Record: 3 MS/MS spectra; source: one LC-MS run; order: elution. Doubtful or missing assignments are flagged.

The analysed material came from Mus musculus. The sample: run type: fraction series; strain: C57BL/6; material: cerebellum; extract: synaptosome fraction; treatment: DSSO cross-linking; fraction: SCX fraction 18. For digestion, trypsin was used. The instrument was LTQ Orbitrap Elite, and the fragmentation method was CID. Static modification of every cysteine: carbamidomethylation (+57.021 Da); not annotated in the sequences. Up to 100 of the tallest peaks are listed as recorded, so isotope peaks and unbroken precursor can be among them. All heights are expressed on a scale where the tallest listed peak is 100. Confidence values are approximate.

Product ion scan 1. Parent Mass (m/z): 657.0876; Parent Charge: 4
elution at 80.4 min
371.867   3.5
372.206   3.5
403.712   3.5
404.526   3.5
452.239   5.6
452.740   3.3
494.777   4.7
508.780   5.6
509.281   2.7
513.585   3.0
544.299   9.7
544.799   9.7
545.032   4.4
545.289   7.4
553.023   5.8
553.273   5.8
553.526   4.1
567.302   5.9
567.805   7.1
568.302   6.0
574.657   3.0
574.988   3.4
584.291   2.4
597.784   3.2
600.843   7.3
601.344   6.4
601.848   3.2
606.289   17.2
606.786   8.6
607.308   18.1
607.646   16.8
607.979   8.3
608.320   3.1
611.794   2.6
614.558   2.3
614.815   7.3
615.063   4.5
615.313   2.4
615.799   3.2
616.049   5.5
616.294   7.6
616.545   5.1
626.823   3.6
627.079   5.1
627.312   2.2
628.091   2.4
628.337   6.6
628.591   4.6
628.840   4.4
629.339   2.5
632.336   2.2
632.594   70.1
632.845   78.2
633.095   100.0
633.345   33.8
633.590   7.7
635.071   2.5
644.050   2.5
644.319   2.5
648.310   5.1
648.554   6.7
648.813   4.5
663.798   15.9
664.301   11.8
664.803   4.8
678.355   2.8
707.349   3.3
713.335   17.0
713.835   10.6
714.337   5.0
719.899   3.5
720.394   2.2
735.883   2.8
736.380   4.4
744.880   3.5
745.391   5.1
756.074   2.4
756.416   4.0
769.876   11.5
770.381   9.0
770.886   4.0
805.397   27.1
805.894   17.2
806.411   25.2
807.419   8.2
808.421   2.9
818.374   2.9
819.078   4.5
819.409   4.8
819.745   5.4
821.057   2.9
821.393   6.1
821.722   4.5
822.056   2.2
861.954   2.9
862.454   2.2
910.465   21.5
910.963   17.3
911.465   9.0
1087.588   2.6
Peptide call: VAAGHELQPLAIVDQRPSSRASS[Phospho]R
Probability: 0.30
Other candidates: VAAGHELQPLAIVDQRPSSRAS[Phospho]SR (0.25); VAAGHELQPLAIVDQRPSS[Phospho]RASSR (0.20); VAAGHELQPLAIVDQRPS[Phospho]SRASSR (0.15)
The site of the modification is ambiguous.
Assignments under the best match:
403.712: b8++
404.526: y10+++
452.239: b9++
452.740: b9++ 13C
508.780: b10++
509.281: b10++ 13C
513.585: y13+++
544.299: b11++
544.799: b11++ 13C
600.843: b12++
601.344: b12++ 13C
601.848: b12++ 13C2
606.289: y10++
606.786: y10++ 13C
607.308: y16+++
607.646: y16+++ 13C
607.979: y16+++ 13C2
614.558: y22++++
614.815: y11-H3PO4++
615.313: y11-H3PO4++ 13C
628.337: b18+++
632.594: p-H3PO4++++
632.845: p-H3PO4++++ 13C
633.095: p-H3PO4++++ 13C2
633.345: p-H3PO4++++ 13C3
663.798: y11++
664.301: y11++ 13C
664.803: y11++ 13C2
678.355: b7+
713.335: y12++
713.835: y12++ 13C
714.337: y12++ 13C2
769.876: y13++
770.381: y13++ 13C
770.886: y13++ 13C2
805.397: y14++
805.894: y14++ 13C
806.411: b8+
807.419: b8+ 13C
808.421: b8+ 13C2
819.078: y22+++
819.409: y22+++ 13C
819.745: y22+++ 13C2
910.465: y16++
910.963: y16++ 13C
911.465: y16++ 13C2
1087.588: b11+

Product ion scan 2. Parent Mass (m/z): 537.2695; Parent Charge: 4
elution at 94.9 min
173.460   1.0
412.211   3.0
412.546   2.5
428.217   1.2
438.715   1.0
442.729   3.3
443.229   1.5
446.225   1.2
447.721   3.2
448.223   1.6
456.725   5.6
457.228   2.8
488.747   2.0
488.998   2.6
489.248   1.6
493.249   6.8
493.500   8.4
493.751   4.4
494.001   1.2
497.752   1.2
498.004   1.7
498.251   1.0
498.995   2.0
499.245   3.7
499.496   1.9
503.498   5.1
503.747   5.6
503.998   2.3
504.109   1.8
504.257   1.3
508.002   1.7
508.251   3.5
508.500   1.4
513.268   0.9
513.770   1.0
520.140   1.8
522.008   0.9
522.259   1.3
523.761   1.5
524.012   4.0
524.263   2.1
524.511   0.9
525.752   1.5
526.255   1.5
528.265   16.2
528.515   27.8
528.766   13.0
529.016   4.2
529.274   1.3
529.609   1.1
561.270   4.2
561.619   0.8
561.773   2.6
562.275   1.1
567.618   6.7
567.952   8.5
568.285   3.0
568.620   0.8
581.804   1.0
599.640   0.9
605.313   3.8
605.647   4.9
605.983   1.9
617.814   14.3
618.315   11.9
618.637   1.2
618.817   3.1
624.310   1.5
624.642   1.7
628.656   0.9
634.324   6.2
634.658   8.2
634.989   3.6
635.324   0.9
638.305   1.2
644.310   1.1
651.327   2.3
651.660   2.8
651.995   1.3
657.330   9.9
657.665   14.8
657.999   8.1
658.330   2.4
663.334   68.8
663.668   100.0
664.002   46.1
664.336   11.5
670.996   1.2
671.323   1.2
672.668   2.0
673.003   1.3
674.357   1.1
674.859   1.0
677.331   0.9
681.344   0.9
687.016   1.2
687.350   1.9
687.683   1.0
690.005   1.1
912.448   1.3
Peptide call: SASSLN[Deamidated]HTILAGVHSNDHSVV
Probability: 0.85
Modifications: deamidation on N6 | Monoisotopic mass: 2145.0451 Da | Order taken from the database: N6-T8, G12-V21
Assignments:
412.211: y12+++
412.546: y12+++ 13C
428.217: b5-H2O+
446.225: b5+
447.721: b9-H2O++
448.223: b9-H2O++ 13C
456.725: b9++
457.228: b9++ 13C
497.752: y19++++
498.004: y19++++ 13C
498.251: y19++++ 13C2
513.268: b10++
513.770: b10++ 13C
525.752: y10++
526.255: y10++ 13C
561.270: y11++
561.773: y11++ 13C
562.275: y11++ 13C2
567.618: y16+++
567.952: y16+++ 13C
568.285: y16+++ 13C2
568.620: y16+++ 13C3
605.313: y17+++
605.647: y17+++ 13C
605.983: y17+++ 13C2
617.814: y12++
618.315: y12++ 13C
618.817: y12++ 13C2
634.324: y18+++
634.658: y18+++ 13C
634.989: y18+++ 13C2
635.324: y18+++ 13C3
663.334: y19+++
663.668: y19+++ 13C
664.002: y19+++ 13C2
664.336: y19+++ 13C3
674.357: y13++
674.859: y13++ 13C
687.016: y20+++
687.350: y20+++ 13C
687.683: y20+++ 13C2
912.448: b9+

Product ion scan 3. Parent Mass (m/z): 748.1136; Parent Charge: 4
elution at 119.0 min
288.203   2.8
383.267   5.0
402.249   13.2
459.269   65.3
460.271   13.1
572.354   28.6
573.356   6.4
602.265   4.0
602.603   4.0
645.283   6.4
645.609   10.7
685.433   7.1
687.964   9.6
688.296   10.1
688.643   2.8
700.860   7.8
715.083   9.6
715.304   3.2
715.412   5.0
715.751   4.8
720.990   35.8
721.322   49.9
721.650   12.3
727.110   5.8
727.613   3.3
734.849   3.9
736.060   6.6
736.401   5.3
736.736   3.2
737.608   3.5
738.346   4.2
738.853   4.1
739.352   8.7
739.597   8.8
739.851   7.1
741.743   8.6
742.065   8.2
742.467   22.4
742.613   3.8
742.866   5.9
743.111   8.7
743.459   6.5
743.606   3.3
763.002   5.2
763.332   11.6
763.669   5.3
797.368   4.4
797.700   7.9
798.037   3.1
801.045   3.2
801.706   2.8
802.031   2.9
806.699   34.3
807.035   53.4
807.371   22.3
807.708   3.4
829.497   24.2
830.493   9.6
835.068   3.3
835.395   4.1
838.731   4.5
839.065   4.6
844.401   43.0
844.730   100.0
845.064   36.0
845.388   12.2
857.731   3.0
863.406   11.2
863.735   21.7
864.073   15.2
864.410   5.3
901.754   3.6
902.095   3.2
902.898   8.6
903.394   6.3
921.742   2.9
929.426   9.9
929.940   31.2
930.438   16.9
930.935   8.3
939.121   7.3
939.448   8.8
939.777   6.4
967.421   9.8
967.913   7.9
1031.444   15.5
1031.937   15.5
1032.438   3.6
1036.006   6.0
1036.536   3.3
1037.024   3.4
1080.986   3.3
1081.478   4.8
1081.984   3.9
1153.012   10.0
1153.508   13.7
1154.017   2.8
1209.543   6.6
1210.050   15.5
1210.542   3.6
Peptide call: RVTNDARENEM[Oxidation]DEN[Deamidated]LEQVSGIIGNLR
Probability: 0.35
Other candidates: RVTNDAREN[Deamidated]EM[Oxidation]DENLEQVSGIIGNLR (0.25); RVTN[Deamidated]DARENEM[Oxidation]DENLEQVSGIIGNLR (0.25)
The site of the modification is ambiguous.
Assignments under the best match:
288.203: y2+
402.249: y3+
459.269: y4+
460.271: y4+ 13C
572.354: y5+
573.356: y5+ 13C
602.265: b15+++
602.603: b15+++ 13C
645.283: b16+++
685.433: y6+
687.964: b17+++
688.296: b17+++ 13C
715.304: b12-H2O++
720.990: b18+++
721.322: b18+++ 13C
721.650: b18+++ 13C2
742.467: y7+
806.699: b21+++
807.035: b21+++ 13C
807.371: b21+++ 13C2
807.708: b21+++ 13C3
829.497: y8+
830.493: y8+ 13C
844.401: b22+++
844.730: b22+++ 13C
845.064: b22+++ 13C2
863.406: b23+++
863.735: b23+++ 13C
864.073: b23+++ 13C2
864.410: b23+++ 13C3
902.898: b15++
903.394: b15++ 13C
939.121: b25+++
939.448: b25+++ 13C
939.777: b25+++ 13C2
967.421: b16++
1031.444: b17++
1080.986: b18++
1081.478: b18++ 13C
1081.984: b18++ 13C2
1153.012: b20++
1153.508: b20++ 13C
1154.017: b20++ 13C2
1209.543: b21++
1210.050: b21++ 13C
1210.542: b21++ 13C2